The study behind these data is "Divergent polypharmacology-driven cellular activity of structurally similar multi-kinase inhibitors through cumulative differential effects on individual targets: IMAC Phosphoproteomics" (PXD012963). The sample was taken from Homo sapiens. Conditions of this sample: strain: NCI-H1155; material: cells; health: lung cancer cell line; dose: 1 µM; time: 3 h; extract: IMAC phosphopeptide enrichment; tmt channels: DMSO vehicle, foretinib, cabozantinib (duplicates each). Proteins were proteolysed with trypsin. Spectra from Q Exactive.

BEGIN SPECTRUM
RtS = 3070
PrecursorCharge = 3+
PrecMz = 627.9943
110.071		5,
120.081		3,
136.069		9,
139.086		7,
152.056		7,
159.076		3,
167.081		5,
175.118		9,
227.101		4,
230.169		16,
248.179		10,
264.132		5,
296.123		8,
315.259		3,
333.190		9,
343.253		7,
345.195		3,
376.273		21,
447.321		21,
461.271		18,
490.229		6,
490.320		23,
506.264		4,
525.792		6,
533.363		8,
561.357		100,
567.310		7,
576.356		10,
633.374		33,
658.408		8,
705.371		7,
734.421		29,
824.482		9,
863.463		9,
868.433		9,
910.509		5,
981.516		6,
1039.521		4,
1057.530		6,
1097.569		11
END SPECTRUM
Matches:
#1 [+229.1629]-LFAPPS[+79.9663]PETGEAK[+229.1629], probability 99%
Monoisotopic mass: 1880.9691 Da | Share of listed intensity explained: 60% | Cleavages seen: 9 of 12 | Protein: PR domain zinc finger protein 8 (PRDM8, Q9NQV8) | Protein positions: 370-382 | Residues whose order the peaks leave open: P5-P7, E11-A12
Peak assignments:
imm. F	120.081
internal TG	159.076
internal PE	227.101
intact tag	230.169
a1	315.259
b1	343.253
y1	376.273
b2	490.320
a3	533.363
b3	561.357
y3	576.356
y4	633.374
b4	658.408
y5	734.421
b6-H3PO4	824.482
y6	863.463